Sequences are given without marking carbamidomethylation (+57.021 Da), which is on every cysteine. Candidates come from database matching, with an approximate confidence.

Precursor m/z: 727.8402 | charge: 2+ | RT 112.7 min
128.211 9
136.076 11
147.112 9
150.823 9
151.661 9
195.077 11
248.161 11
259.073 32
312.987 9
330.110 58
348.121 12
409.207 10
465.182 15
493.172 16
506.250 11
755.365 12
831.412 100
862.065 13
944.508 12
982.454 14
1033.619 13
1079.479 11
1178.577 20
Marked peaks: 136.076 -> Imm-Y; 147.112 -> y1; 248.161 -> y2; 259.073 -> b2-H2O; 330.110 -> b3-H2O; 348.121 -> b3; 493.172 -> b4-H2O; 506.250 -> y4; 831.412 -> y7; 944.508 -> y8; 1178.577 -> y10
Top hit: EM(ox)AYIPLDEETK (99%)
Monoisotopic mass: 1453.6647 Da; Precursor error: +0.8 ppm; Bond coverage: 7 of 11; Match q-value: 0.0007; Residues the ladder does not order: E1-M2, P6-D8

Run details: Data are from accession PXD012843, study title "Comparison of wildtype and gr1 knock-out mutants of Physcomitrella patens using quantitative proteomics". organism=Physcomitrium patens. Sample details: material: protonema; treatment: high light; time: 1 h; mixed genotypes: wild type background (plastid roGFP2 sensor line) and gr1 knockout. The sample was digested using trypsin. The instrument in this experiment was Q Exactive; ions were fragmented by HCD.